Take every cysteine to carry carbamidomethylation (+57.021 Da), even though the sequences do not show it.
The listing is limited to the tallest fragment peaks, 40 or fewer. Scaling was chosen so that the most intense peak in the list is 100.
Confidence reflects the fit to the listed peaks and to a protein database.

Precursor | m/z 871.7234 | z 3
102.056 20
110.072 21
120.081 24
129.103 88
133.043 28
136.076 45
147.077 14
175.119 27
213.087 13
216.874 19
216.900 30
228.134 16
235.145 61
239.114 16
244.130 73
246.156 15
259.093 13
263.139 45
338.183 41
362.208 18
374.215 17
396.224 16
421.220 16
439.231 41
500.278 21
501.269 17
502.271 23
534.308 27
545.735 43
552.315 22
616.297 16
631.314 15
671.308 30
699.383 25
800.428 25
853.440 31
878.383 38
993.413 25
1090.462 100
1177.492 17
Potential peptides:
* YVVISHTAGSFCNSPDSCEQQAR | 99%
Mods: only the fixed ones | Formula: C108H165N33O39S2 | Monoisotopic mass: 2612.1384 Da | Mass error: +3.8 ppm | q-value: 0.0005 | Protein: Peptidoglycan recognition protein 1 (Pglyrp1, O88593) | Taxon: Mus musculus | Neutral mass: 2612.148 Da | Residues whose order the peaks leave open: Y1-V2, I4-H6, A8-N13, S17-C18
Fragment matches:
- 102.056: Imm-E
- 110.072: Imm-H
- 120.081: Imm-F
- 133.043: Imm-C(cam)
- 136.076: Imm-Y
- 175.119: y(1)
- 213.087: PD internal
- 235.145: a(2)
- 239.114: HT internal
- 246.156: y(2)
- 263.139: b(2)
- 338.183: ISH internal
- 362.208: b(3)
- 374.215: y(3)
- 439.231: ISHT internal
- 502.271: y(4)
- 545.735: y(9) 2+
- 631.314: y(5)
- 699.383: b(6)
- 800.428: b(7)
- 878.383: y(7)
- 993.413: y(8)
- 1090.462: y(9)
- 1177.492: y(10)

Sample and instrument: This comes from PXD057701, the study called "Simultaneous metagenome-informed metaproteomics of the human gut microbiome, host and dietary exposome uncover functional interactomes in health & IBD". The study's record names Homo sapiens and Mus musculus. The enzyme used for digestion was trypsin. The technique used to fragment the peptides was HCD.